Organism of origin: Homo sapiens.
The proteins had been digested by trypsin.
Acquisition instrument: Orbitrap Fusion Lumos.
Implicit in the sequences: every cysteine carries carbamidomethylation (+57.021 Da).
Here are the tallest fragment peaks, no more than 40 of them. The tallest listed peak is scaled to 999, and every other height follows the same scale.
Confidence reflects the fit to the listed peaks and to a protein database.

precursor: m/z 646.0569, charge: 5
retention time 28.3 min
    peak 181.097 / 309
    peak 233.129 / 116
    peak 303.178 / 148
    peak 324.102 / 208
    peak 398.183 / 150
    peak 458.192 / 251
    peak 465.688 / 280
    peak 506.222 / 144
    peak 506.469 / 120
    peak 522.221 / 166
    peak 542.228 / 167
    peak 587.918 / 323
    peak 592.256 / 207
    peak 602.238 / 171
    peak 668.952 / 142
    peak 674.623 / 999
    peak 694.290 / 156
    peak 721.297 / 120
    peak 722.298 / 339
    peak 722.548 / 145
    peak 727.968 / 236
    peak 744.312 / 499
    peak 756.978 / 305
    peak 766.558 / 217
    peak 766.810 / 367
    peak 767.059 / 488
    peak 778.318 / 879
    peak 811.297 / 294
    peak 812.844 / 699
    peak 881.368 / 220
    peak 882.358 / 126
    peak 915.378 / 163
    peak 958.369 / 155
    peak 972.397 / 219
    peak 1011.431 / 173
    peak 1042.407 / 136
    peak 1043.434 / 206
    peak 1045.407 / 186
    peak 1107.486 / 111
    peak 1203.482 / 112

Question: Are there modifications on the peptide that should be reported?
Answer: No modification to report.

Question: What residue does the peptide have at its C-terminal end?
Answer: Arginine, i.e. R.

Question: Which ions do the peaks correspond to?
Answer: y3 at 303.18; b2 at 324.10; int PYH at 398.18; y8²⁺ at 458.19; y10²⁺ at 522.22; y15³⁺ at 542.23; y16³⁺ at 587.92; y5 at 592.26; y11²⁺ at 602.24; y18³⁺ at 674.62; y6 at 721.30; y19³⁺ at 727.97; y14²⁺ at 744.31; y20³⁺ at 756.98; y7 at 778.32; b6 at 811.30; y15²⁺ at 812.84; y16²⁺ at 881.37; y8 at 915.38; b7 at 958.37; y9 at 972.40; y18²⁺ at 1011.43; y10 at 1043.43; b8 at 1045.41; y11 at 1203.48

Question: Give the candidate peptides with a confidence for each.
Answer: YCEKDDFSCPYHHGNLCAGHGECEAGR
Confidence in the match: 99%